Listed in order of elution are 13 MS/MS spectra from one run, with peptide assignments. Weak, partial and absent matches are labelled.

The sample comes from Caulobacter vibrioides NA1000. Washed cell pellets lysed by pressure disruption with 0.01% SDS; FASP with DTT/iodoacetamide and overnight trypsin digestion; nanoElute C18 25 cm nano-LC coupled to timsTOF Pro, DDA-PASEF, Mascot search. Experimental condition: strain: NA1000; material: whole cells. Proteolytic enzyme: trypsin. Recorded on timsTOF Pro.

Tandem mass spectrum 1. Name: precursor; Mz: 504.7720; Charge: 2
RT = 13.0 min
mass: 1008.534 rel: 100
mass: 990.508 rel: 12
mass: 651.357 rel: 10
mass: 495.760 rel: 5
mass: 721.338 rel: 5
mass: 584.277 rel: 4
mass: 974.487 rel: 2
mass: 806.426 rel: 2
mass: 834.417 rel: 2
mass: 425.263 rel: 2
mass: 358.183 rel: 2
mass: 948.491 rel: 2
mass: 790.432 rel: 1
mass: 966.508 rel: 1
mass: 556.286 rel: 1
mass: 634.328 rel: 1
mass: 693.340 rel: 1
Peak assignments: 425.26 = y3; 651.36 = y5; 358.18 = b3; 584.28 = b5; 721.34 = b6; 834.42 = b7; 634.33 = y5-NH3; 790.43 = y6-NH3; 556.29 = a5; 693.34 = a6; 806.43 = a7; 495.76 = prec-H2O^2; 1008.53 = prec
Candidate sequences:
1. NSRPEHIR, 99%
Modifications: none
Matched intensity: 89%
Precursor neutral mass: 1007.529 Da

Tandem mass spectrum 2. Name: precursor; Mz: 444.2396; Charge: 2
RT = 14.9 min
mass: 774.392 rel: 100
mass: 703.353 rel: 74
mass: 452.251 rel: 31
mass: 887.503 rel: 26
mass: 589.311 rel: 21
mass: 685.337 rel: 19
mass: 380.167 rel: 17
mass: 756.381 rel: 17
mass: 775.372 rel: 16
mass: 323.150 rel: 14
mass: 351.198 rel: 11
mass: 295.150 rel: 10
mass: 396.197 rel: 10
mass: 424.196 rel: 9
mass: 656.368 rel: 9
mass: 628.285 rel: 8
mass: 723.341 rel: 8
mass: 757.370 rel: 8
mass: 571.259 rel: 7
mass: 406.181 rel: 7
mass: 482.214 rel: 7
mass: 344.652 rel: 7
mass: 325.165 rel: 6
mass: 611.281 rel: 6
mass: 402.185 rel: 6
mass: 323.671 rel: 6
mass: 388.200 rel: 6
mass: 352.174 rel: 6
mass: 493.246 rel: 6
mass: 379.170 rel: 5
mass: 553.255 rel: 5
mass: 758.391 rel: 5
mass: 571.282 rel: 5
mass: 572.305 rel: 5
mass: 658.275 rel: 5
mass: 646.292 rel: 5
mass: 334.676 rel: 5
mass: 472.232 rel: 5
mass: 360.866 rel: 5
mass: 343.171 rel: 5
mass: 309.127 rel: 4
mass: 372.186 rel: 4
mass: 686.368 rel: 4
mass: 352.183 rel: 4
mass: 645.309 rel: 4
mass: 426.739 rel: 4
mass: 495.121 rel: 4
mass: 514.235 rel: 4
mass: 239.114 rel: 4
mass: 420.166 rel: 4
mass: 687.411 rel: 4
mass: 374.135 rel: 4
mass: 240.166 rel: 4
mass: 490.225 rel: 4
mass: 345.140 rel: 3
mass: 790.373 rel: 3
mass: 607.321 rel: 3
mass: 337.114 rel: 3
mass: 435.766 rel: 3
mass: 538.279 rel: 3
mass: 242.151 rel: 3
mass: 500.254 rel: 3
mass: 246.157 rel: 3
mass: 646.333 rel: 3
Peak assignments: 452.25 = y4; 589.31 = y5; 646.33 = y6; 323.67 = y6^2; 703.35 = y7; 352.18 = y7^2; 774.39 = y8; 242.15 = b3; 685.34 = y7-H2O; 343.17 = y7-H2O^2; 756.38 = y8-H2O; 757.37 = y8-NH3; 239.11 = int(HT); 323.15 = int(AGGH)
Candidate sequences:
1. IAGGHTFGK, 99%
Modifications: none
Matched intensity: 50%
Precursor neutral mass: 886.465 Da

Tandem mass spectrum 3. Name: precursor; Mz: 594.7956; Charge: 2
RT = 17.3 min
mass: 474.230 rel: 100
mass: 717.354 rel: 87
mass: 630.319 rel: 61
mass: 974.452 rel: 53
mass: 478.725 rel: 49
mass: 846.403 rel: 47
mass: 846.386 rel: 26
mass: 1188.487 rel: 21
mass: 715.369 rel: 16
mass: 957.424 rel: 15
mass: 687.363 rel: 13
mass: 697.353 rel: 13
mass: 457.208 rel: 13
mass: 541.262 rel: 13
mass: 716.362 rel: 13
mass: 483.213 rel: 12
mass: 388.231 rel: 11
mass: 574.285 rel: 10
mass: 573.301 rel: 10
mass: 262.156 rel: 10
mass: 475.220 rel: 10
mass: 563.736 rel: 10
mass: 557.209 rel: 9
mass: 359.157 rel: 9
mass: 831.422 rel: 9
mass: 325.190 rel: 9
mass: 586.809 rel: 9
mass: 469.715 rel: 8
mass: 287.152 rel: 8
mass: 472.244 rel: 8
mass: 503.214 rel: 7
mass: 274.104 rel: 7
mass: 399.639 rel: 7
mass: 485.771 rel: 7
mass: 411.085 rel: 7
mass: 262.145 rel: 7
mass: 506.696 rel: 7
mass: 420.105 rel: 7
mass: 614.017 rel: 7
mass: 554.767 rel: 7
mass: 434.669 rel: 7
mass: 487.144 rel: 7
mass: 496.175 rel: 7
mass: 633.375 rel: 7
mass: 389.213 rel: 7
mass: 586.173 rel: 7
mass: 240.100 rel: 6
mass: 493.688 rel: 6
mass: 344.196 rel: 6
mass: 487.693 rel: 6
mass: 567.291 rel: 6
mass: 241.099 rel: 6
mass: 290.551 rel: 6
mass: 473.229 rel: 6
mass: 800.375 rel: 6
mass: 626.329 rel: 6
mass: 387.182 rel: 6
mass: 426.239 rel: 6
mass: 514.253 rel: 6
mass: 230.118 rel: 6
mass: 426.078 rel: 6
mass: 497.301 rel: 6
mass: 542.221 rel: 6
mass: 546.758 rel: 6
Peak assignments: 262.16 = y2; 474.23 = y4; 573.30 = y5; 287.15 = y5^2; 630.32 = y6; 717.35 = y7; 846.40 = y8; 974.45 = y9; 472.24 = b4; 715.37 = b7; 457.21 = y4-NH3; 957.42 = y9-NH3; 478.73 = y9-H2O^2; 325.19 = b3-H2O; 541.26 = b5-H2O; 697.35 = b7-H2O; 274.10 = int(ESG); 359.16 = int(TQE)
Candidate sequences:
1. LTQESGVPDSR, 99%
Modifications: none
Matched intensity: 59%
Precursor neutral mass: 1187.577 Da

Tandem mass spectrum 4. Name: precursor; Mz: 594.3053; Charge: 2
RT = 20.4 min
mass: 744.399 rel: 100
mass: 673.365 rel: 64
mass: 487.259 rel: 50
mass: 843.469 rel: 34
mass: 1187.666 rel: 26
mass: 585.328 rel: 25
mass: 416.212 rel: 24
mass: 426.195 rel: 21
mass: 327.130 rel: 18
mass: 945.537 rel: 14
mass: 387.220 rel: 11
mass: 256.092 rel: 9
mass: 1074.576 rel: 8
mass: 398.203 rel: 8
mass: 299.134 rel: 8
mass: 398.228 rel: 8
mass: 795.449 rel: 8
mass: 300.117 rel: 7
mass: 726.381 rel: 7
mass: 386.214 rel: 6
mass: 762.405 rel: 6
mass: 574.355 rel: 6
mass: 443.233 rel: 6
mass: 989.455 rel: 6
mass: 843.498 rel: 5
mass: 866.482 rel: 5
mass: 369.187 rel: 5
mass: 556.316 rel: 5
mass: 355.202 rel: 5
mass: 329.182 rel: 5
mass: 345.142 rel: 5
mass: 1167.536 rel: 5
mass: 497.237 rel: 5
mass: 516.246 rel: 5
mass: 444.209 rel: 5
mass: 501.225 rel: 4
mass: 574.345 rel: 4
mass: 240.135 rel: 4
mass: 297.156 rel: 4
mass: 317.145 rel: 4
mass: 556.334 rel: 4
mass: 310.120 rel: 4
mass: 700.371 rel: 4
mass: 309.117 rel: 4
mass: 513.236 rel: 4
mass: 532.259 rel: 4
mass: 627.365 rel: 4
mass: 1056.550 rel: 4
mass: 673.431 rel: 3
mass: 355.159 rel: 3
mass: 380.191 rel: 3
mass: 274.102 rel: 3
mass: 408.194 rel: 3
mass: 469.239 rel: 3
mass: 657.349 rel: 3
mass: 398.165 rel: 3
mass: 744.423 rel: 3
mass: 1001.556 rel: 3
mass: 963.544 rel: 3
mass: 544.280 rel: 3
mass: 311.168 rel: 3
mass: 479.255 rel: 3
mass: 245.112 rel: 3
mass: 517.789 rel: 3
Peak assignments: 386.21 = y4; 487.26 = y5; 673.37 = y7; 744.40 = y8; 843.47 = y9; 345.14 = b4; 444.21 = b5; 369.19 = y4-NH3; 726.38 = y8-H2O; 327.13 = b4-H2O; 426.20 = b5-H2O; 497.24 = b6-H2O; 317.15 = a4; 416.21 = a5; 256.09 = int(DGT-H2O); 274.10 = int(DGT); 329.18 = int(GTVA)
Candidate sequences:
1. ADGTVASVTAT[Dehydrated]GR, 35%
Precursor neutral mass: 1186.596 Da

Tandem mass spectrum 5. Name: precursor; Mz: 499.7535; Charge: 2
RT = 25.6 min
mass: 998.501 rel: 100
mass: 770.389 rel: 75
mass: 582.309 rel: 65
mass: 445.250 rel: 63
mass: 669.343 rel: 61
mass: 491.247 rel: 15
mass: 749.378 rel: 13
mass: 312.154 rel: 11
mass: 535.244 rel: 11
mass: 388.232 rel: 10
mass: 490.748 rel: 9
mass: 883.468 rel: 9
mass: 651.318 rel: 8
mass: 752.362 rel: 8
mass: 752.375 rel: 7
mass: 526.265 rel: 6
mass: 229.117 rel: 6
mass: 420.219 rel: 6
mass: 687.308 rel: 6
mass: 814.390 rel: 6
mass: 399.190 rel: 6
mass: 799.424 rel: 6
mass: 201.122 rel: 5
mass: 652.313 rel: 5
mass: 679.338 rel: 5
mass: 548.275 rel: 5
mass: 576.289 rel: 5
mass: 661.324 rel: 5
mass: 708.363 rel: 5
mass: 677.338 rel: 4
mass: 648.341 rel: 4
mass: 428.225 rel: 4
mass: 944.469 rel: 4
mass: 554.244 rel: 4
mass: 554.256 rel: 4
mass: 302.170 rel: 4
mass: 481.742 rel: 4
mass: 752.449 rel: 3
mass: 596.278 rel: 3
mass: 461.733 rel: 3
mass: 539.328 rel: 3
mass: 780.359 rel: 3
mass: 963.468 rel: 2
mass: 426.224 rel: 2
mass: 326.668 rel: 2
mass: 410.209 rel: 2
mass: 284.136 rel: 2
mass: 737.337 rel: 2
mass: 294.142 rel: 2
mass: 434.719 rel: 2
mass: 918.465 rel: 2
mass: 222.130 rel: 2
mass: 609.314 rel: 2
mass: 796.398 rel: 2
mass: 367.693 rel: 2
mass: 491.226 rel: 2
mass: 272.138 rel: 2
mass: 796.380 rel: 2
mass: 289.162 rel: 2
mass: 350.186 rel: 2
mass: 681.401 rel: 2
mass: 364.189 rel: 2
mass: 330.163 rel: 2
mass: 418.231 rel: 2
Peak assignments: 289.16 = y2; 388.23 = y3; 445.25 = y4; 582.31 = y5; 669.34 = y6; 770.39 = y7; 883.47 = y8; 229.12 = b2; 330.16 = b3; 554.26 = b5; 272.14 = y2-NH3; 428.23 = y4-NH3; 652.31 = y6-NH3; 752.38 = y7-H2O; 312.15 = b3-H2O; 399.19 = b4-H2O; 201.12 = a2; 302.17 = a3; 526.27 = a5; 490.75 = prec-H2O^2; 491.25 = prec-NH3^2; 998.50 = prec
Candidate sequences:
1. DLTSHGVNR, 99%
Modifications: none
Matched intensity: 74%
Precursor neutral mass: 997.492 Da

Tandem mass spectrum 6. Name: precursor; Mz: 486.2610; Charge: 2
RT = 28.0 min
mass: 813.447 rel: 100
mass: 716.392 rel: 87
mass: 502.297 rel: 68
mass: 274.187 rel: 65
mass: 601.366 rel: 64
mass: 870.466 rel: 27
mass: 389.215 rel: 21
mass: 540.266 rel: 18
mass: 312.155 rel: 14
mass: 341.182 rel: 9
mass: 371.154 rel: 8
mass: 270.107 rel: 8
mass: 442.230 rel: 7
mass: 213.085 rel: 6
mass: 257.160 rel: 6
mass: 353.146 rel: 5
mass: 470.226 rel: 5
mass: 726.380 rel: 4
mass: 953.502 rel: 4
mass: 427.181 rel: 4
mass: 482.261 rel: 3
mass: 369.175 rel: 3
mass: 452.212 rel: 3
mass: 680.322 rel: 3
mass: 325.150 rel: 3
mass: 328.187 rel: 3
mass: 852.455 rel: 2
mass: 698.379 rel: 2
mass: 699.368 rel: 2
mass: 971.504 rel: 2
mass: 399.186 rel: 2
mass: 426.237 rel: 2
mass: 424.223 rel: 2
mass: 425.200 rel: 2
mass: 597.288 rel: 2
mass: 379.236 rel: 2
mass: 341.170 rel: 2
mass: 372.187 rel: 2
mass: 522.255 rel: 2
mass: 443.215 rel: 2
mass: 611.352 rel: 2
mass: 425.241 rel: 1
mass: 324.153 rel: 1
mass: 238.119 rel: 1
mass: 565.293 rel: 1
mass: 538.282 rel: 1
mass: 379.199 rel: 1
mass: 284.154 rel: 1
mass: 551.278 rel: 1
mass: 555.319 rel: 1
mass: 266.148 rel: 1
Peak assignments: 274.19 = y2; 389.22 = y3; 502.30 = y4; 601.37 = y5; 716.39 = y6; 813.45 = y7; 870.47 = y8; 371.15 = b4; 470.23 = b5; 257.16 = y2-NH3; 372.19 = y3-NH3; 698.38 = y6-H2O; 699.37 = y6-NH3; 852.46 = y8-H2O; 238.12 = b3-H2O; 353.15 = b4-H2O; 452.21 = b5-H2O; 565.29 = b6-H2O; 680.32 = b7-H2O; 442.23 = a5; 213.09 = int(PD); 270.11 = int(GPD); 312.16 = int(PDV); 328.19 = int(DVI); 369.18 = int(GPDV); 425.24 = int(PDVI); 443.22 = int(DVID); 540.27 = int(PDVID)
Candidate sequences:
1. TGPDVIDVR, 99%
Modifications: none
Matched intensity: 91%
Precursor neutral mass: 970.507 Da

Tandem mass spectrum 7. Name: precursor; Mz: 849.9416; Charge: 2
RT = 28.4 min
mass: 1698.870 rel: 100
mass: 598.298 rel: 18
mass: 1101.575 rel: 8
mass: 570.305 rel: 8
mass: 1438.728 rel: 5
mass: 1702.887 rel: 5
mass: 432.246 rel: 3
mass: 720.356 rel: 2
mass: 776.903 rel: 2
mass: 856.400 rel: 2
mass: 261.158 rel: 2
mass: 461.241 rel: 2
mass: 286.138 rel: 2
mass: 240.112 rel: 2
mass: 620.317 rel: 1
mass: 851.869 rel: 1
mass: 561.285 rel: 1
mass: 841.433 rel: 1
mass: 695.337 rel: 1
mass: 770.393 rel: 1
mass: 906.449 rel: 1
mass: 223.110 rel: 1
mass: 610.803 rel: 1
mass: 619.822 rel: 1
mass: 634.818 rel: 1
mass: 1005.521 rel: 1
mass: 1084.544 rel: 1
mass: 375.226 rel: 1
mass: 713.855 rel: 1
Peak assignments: 375.23 = y3; 432.25 = y4; 561.29 = y5; 1101.58 = y11; 619.82 = y12^2; 1438.73 = y14; 261.16 = b2; 461.24 = b4; 598.30 = b5; 1084.54 = y11-NH3; 570.31 = a5; 841.43 = prec-NH3^2; 1698.87 = prec; 286.14 = int(VEG)
Candidate sequences:
1. FLEAHPVGSTVEGEVK, 90%
Modifications: none
Matched intensity: 86%
Precursor neutral mass: 1697.869 Da

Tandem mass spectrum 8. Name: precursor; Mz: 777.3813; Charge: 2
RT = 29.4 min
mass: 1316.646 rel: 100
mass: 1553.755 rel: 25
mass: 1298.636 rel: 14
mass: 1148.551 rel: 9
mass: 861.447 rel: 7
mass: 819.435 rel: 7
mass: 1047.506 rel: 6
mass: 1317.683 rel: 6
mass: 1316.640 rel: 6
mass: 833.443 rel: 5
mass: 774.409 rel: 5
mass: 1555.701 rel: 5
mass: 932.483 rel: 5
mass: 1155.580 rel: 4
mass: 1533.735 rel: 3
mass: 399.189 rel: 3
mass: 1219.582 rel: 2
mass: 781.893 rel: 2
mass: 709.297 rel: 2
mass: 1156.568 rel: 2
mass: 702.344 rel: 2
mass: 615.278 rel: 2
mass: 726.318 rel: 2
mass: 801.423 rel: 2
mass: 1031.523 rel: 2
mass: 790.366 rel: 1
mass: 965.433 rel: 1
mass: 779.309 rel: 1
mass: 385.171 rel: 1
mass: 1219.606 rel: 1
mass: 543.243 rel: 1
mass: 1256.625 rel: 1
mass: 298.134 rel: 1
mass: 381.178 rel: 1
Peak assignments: 801.42 = y8; 1155.58 = y12; 1256.63 = y13; 399.19 = b4; 381.18 = b4-H2O; 1553.76 = prec
Candidate sequences:
1. PEATPEGAEAGQAGIR, 60%
Precursor neutral mass: 1552.748 Da

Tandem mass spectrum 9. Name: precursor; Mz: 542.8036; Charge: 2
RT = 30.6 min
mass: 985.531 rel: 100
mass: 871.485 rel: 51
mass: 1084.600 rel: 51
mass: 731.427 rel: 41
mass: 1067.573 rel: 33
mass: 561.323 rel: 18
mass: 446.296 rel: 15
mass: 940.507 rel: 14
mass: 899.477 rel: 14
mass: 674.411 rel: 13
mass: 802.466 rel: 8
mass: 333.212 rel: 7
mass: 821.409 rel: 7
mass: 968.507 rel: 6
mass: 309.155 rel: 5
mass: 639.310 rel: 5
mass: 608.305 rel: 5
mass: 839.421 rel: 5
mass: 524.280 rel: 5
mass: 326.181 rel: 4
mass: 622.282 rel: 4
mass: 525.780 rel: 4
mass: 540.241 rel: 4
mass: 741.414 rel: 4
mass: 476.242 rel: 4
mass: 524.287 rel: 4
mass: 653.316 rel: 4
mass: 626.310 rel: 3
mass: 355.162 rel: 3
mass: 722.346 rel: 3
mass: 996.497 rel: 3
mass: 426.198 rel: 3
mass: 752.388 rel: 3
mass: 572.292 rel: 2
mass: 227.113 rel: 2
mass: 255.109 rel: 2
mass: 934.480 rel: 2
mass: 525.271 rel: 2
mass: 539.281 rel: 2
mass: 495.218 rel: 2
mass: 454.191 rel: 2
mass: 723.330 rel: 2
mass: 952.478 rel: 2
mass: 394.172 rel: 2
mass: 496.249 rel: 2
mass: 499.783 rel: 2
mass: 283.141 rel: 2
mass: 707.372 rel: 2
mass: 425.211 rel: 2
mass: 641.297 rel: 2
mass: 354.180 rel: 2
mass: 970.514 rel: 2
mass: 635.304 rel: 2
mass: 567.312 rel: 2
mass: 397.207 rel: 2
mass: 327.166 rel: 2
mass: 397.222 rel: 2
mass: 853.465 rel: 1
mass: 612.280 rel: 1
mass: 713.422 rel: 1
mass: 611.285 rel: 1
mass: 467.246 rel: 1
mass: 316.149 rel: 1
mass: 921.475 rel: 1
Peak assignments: 333.21 = y3; 446.30 = y4; 561.32 = y5; 674.41 = y6; 731.43 = y7; 802.47 = y8; 871.49 = y9; 985.53 = y10; 283.14 = b3; 354.18 = b4; 524.28 = b6; 639.31 = b7; 752.39 = b8; 839.42 = b9; 713.42 = y7-H2O; 853.47 = y9-H2O; 968.51 = y10-NH3; 394.17 = b5-NH3; 622.28 = b7-NH3; 821.41 = b9-H2O; 921.48 = b10-NH3; 326.18 = a4; 1084.60 = prec; 255.11 = int(NS[Dehydrated]A); 316.15 = int(DLS)
Candidate sequences:
1. VNS[Dehydrated]AGLDLSVK, 90%
Modifications: dehydration on S3
Matched intensity: 70%
Precursor neutral mass: 1083.593 Da

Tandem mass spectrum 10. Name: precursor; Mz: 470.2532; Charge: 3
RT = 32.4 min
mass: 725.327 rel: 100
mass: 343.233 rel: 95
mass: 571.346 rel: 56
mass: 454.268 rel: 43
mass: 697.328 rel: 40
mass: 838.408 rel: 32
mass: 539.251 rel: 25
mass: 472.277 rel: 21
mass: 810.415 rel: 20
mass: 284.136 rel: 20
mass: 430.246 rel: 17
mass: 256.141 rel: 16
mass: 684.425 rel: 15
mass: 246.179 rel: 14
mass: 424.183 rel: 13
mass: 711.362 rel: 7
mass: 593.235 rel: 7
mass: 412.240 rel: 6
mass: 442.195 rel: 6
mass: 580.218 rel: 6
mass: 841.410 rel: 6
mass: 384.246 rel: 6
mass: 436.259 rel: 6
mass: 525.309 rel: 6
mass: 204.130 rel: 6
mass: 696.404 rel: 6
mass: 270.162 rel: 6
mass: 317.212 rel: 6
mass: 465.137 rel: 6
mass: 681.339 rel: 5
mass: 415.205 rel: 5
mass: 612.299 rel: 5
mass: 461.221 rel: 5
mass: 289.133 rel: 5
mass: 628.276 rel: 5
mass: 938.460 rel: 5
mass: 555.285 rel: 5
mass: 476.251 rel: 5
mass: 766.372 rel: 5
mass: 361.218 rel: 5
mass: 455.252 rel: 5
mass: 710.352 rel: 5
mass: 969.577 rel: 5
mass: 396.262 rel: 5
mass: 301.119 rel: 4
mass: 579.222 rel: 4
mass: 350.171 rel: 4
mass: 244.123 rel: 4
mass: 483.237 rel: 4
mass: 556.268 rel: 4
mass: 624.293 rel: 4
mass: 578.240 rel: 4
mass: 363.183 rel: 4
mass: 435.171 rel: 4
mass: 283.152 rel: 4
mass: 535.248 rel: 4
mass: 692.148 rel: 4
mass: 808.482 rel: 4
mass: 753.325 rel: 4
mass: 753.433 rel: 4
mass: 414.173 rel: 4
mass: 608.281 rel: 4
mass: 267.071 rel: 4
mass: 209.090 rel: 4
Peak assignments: 246.18 = y2; 343.23 = y3; 472.28 = y4; 571.35 = y5; 684.43 = y6; 442.20 = b4; 539.25 = b5; 725.33 = b6; 838.41 = b7; 454.27 = y4-H2O; 455.25 = y4-NH3; 424.18 = b4-H2O; 697.33 = a6; 810.42 = a7
Candidate sequences:
1. ES[Dehydrated]DKPWIVEPVK, 40%
2. ESD[Dehydrated]KPWIVEPVK, 25%
3. E[Dehydrated]SDKPWIVEPVK, 25%
Positional isomers that this scan does not fully resolve.
Precursor neutral mass: 1407.738 Da

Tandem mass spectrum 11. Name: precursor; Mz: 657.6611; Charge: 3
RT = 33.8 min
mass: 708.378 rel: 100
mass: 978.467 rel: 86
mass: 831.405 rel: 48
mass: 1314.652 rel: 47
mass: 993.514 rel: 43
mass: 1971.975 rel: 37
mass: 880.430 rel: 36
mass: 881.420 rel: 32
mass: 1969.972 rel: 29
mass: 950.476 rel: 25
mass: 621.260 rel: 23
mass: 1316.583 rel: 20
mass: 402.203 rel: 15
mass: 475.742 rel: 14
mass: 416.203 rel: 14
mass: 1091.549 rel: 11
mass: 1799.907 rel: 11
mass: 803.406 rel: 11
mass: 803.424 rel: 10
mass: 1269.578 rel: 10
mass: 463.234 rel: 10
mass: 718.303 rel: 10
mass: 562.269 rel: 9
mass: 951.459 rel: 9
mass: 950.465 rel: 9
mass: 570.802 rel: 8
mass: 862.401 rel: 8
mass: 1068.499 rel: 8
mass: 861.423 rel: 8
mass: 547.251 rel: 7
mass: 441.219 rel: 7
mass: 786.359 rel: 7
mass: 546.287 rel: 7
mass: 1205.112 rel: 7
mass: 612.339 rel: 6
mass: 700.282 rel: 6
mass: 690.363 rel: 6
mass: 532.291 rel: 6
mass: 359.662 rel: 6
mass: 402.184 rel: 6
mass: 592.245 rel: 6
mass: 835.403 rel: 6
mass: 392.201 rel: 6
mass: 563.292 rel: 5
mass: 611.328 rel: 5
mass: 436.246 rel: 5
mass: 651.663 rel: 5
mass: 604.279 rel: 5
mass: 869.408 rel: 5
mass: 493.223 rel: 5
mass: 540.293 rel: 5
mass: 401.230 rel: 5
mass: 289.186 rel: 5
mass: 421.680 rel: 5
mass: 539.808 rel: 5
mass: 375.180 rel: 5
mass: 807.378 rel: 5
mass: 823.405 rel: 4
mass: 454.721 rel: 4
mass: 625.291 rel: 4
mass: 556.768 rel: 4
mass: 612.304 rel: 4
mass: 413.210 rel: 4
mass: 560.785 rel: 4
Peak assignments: 289.19 = y3; 540.29 = y5; 611.33 = y6; 708.38 = y7; 823.41 = y8; 880.43 = y9; 993.51 = y10; 570.80 = y11^2; 621.26 = b5; 718.30 = b6; 359.66 = b6^2; 831.41 = b7; 416.20 = b7^2; 978.47 = b8; 1091.55 = b9; 546.29 = b9^2; 862.40 = y9-H2O; 803.41 = a7; 950.48 = a8; 651.66 = prec-H2O^3
Candidate sequences:
1. N[Deamidated]GYREPLFLGDPANHAAK, 90%
Modifications: deamidation on N1
Matched intensity: 52%
Precursor neutral mass: 1969.961 Da

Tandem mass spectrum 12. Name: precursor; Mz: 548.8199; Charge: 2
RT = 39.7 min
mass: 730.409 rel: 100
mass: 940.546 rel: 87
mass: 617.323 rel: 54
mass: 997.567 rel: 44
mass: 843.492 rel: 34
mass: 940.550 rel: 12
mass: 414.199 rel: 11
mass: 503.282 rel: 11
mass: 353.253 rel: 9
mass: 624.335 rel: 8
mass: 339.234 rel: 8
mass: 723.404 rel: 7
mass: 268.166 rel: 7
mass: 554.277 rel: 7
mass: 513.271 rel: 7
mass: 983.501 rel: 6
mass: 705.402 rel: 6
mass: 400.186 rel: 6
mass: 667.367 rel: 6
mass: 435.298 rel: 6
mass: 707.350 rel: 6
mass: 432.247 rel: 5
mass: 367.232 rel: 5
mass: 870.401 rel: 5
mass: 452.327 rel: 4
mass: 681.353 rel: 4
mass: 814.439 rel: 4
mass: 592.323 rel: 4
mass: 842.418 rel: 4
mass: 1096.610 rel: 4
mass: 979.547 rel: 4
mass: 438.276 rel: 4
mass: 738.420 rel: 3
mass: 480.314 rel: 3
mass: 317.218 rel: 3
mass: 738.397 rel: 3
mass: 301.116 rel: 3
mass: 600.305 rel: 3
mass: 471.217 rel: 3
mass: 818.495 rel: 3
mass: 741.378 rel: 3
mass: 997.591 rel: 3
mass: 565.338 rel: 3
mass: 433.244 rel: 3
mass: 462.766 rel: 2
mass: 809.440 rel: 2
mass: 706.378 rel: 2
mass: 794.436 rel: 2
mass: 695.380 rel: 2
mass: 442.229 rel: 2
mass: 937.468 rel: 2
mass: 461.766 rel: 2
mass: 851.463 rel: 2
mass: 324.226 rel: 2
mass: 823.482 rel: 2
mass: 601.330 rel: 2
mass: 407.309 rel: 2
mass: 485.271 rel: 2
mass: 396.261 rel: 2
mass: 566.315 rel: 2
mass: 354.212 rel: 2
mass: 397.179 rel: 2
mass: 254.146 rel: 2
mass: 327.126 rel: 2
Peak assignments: 317.22 = y3; 432.25 = y4; 503.28 = y5; 617.32 = y6; 730.41 = y7; 843.49 = y8; 940.55 = y9; 997.57 = y10; 254.15 = b3; 367.23 = b4; 480.31 = b5; 485.27 = y5-H2O; 461.77 = y9-H2O^2; 979.55 = y10-H2O; 268.17 = int(GPI); 301.12 = int(NAD); 324.23 = int(PIL); 414.20 = int(LNAD); 624.34 = int(PILNAD)
Candidate sequences:
1. VGPILNADVAK, 99%
Modifications: none
Matched intensity: 69%
Precursor neutral mass: 1095.625 Da

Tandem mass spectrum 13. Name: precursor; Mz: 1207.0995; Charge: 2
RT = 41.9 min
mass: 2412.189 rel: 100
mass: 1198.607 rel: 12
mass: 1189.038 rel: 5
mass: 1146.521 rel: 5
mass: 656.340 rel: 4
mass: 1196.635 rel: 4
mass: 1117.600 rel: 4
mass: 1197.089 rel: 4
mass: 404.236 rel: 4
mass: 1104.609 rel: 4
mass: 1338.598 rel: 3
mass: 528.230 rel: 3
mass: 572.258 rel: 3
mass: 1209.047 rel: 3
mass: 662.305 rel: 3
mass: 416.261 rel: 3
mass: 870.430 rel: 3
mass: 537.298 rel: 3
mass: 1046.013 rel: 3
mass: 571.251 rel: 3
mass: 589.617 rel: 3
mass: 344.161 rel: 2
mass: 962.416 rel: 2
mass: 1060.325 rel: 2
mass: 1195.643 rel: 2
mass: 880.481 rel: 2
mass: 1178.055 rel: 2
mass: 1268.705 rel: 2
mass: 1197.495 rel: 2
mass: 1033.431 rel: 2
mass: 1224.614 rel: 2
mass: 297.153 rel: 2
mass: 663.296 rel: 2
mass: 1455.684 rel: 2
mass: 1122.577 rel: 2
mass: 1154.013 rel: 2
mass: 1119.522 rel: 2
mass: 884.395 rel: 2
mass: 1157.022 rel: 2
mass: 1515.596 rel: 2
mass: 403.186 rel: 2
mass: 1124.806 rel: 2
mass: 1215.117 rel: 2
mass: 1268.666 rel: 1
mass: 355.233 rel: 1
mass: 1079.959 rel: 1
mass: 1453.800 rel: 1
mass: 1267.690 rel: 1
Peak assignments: 537.30 = y4; 1195.64 = y11; 662.31 = b5; 962.42 = b9; 1033.43 = b10; 1146.52 = b11; 2412.19 = prec
Candidate sequences:
1. VWDFNGDGAALAGGTTTQLYNLK as its M+1 isotope, 75%
Precursor neutral mass: 2412.184 Da (M+1 peak)